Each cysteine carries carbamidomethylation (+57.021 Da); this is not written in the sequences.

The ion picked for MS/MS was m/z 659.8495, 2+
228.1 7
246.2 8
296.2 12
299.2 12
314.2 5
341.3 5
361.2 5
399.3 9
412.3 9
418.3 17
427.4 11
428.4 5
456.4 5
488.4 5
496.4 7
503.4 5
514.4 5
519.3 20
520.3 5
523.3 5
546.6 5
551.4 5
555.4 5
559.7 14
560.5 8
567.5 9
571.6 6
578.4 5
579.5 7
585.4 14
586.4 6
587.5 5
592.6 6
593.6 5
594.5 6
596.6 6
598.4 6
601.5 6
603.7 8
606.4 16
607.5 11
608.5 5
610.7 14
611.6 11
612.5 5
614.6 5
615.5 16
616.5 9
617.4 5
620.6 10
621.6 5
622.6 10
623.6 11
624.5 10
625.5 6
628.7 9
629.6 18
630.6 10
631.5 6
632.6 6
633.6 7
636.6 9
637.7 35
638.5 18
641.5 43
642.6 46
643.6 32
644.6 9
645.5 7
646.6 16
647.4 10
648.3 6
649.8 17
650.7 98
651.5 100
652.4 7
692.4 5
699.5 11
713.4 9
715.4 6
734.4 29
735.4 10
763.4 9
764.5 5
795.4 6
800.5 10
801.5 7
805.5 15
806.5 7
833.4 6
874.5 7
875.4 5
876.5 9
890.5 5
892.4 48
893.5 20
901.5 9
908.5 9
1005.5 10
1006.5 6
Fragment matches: 246.2 is y2 +AR; 361.2 is y3 +N[Deamidated]; 418.3 is y4 +G; 519.3 is y5 +T; 647.4 is y6 +Q; 734.4 is y7 +S; 805.5 is y8 +A; 892.4 is y9 +S; 1005.5 is y10 +I; 314.2 is b3 +VTL; 427.4 is b4 +I; 514.4 is b5 +S; 585.4 is b6 +A; 800.5 is b8 +SQ; 901.5 is b9 +T; 874.5 is y9-H2O; 296.2 is b3-H2O; 496.4 is b5-H2O; 567.5 is b6-H2O; 399.3 is a4; 650.7 is prec-H2O^2+; 520.3 is y5 isotope; 586.4 is b6 isotope; 735.4 is y7 isotope; 806.5 is y8 isotope; 893.5 is y9 isotope; 1006.5 is y10 isotope
Best candidate: VTLISASQTGN[Deamidated]AR (firm)
Matched intensity: 34%; Cleavages seen: 9 of 12; Order not shown by the fragments: V1-L3, A12-R13

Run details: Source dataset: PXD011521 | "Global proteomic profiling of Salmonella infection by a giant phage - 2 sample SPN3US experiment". The enzyme used for digestion was trypsin. The spectra were recorded on LTQ Orbitrap Velos. Fragments were measured at unit resolution, so match them within 0.5 m/z.